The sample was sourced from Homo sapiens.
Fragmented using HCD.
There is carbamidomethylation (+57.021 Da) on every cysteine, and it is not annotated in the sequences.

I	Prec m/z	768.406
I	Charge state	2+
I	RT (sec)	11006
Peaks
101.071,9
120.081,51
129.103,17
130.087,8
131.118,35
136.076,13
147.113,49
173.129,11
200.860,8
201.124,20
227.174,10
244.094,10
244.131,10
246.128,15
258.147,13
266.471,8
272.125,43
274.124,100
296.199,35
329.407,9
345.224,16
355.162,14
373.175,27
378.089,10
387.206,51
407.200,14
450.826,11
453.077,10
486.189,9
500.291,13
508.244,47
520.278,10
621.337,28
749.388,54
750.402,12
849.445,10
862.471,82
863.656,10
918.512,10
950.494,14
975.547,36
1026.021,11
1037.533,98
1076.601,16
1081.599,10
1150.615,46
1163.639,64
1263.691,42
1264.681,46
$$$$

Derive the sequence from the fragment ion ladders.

A precursor at m/z 768.406 with charge 2+ means a neutral mass of 1534.797 Da.

y series, read from the C-terminus, starting from water plus a proton (19.018):
y1 147.113: +128.095 = K
y3 407.200: +260.087 = possibly E + M (order not shown)
y4 520.278: +113.078 = L/I
y5 621.337: +101.059 = T
y6 749.388: +128.051 = Q
y7 862.471: +113.083 = L/I
y8 975.547: +113.076 = L/I
y9 1076.601: +101.054 = T
y10 1163.639: +87.038 = S
y11 1264.681: +101.042 = T
From the last y ion to the intact peptide (MH+): 271.12 = possibly D + R (order not shown)

From the N-terminus, the b series, with one proton (1.007) as its origin:
b ion 272.125: +271.118 = possibly D + R (order not shown)
b ion 373.175: +101.050 = T

These steps get as far as [271.118 Da]TSTLLQTL[260.087 Da]K, leaving the gaps open. Mass does not tell L from I, so L stands for either.

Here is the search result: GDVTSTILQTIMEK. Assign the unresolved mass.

271.118 Da is GDV, whose residues add up to 271.117.
260.087 Da is ME, whose residues add up to 260.083.
Total: 1534.791 Da calculated, 1534.797 Da from the precursor.

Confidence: very strong
Matched peaks: 862.471 (y7), 1163.639 (y10), 749.388 (y6), 147.113 (y1), 1264.681 (y11), 272.125 (b3), 975.547 (y8), 621.337 (y5), 373.175 (b4), 129.103 (y1-H2O), 1076.601 (y9), 355.162 (b4-H2O), 407.200 (y3), 258.147 (y2-H2O), 520.278 (y4), 244.131 (a3), 101.071 (immonium Q), 130.087 (y1-NH3)